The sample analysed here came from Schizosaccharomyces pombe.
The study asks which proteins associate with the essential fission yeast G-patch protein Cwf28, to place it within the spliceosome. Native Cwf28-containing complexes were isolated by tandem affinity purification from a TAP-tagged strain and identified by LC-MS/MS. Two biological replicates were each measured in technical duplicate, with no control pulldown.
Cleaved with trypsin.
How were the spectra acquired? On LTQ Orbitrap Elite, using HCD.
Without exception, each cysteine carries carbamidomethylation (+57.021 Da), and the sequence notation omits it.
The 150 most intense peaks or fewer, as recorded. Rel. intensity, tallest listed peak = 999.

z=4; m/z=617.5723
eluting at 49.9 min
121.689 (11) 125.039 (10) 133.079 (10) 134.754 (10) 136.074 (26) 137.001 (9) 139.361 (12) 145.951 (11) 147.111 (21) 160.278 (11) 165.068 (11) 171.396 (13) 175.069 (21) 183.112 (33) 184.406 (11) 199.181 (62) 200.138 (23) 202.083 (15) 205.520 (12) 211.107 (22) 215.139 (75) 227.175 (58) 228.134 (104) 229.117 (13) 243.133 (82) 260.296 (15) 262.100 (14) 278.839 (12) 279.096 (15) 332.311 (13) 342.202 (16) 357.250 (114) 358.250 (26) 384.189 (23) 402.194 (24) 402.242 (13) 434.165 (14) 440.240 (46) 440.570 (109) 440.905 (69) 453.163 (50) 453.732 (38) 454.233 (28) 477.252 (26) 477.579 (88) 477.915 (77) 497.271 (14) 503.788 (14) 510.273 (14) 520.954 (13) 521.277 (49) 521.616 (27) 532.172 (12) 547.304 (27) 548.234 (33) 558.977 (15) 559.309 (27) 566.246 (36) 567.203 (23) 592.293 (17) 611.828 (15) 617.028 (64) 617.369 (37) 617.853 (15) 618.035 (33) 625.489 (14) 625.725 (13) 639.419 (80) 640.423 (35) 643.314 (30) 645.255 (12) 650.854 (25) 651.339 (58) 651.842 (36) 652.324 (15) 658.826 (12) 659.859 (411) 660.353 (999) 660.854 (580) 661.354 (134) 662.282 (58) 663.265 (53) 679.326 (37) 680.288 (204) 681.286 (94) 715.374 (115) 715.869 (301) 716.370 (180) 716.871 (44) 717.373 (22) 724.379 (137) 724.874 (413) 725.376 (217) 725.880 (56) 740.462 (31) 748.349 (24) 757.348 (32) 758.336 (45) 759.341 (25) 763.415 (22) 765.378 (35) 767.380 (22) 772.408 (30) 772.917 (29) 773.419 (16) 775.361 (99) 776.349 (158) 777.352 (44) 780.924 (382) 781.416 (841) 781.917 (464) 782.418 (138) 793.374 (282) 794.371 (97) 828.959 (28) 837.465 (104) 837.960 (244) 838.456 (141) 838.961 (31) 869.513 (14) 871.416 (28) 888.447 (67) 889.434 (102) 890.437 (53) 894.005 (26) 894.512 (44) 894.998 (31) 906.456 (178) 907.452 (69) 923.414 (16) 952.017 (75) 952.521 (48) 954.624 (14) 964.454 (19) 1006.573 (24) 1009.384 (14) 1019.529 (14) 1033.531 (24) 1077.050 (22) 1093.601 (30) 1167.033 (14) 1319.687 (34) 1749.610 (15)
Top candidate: LNSSYDLLIEPQ[+0.9840]SHETPGKPLK (prob. 98%)
Modified residues: deamidation on Q12
Elemental formula: C110H175N27O37
Theoretical neutral mass: 2466.2642 Da
Mass error: -1.7 ppm
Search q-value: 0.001
From protein: Pre-mRNA-splicing factor ATP-dependent RNA helicase-like protein cdc28 (cdc28, Q10752)
Location: 93-114
Organism: Schizosaccharomyces pombe
Neutral mass: 2466.260 Da
Peak assignments:
Imm-Y: 136.074
y1+: 147.111
internal LL-CO: 199.181
a2+: 200.138
internal NS: 202.083
b2-NH3+: 211.107
internal IE-CO: 215.139
internal LL: 227.175
b2+: 228.134
internal DL: 229.117
internal IE: 243.133
internal YD: 279.096
internal DLL: 342.202
y3+: 357.250
y3+ isotope: 358.250
b4-H2O+: 384.189
b4+: 402.194
y12+++: 440.570
y12+++ isotope: 440.905
internal SSYD: 453.163
y9++: 503.788
y14+++: 521.277
y14+++ isotope: 521.616
y10++: 547.304
b5-NH3+: 548.234
y15+++: 558.977
y15+++ isotope: 559.309
y11++: 611.828
y6+: 639.419
y6+ isotope: 640.423
y12-H2O++: 651.339
y12-H2O++ isotope: 651.842
y12++: 660.353
y12++ isotope: 660.854
y12++ 2nd isotope: 661.354
b6-H2O+: 662.282
b6-NH3+: 663.265
b6+: 680.288
internal PQ[+0.9840]SHET: 681.286
y13-H2O++: 715.869
y13-H2O++ isotope: 716.370
y13-H2O++ 2nd isotope: 716.871
y13-H2O++ 3rd isotope: 717.373
y13++: 724.874
y13++ isotope: 725.376
y13++ 2nd isotope: 725.880
y7+: 740.462
a7+: 765.378
y14-H2O++: 772.408
y14-H2O++ isotope: 772.917
y14-H2O++ 2nd isotope: 773.419
b7-H2O+: 775.361
b7-NH3+: 776.349
b7-NH3+ isotope: 777.352
y14++: 781.416
y14++ isotope: 781.917
y14++ 2nd isotope: 782.418
b7+: 793.374
b7+ isotope: 794.371
y15-H2O++: 828.959
y15++: 837.960
y15++ isotope: 838.456
y15++ 2nd isotope: 838.961
y8+: 869.513
b8-H2O+: 888.447
b8-NH3+: 889.434
b8-NH3+ isotope: 890.437
y16++: 894.512
b8+: 906.456
b8+ isotope: 907.452
y17++: 952.017
y17++ isotope: 952.521
y9+: 1006.573
b9+: 1019.529
y18++: 1033.531
y19++: 1077.050
y10+: 1093.601
y12+: 1319.687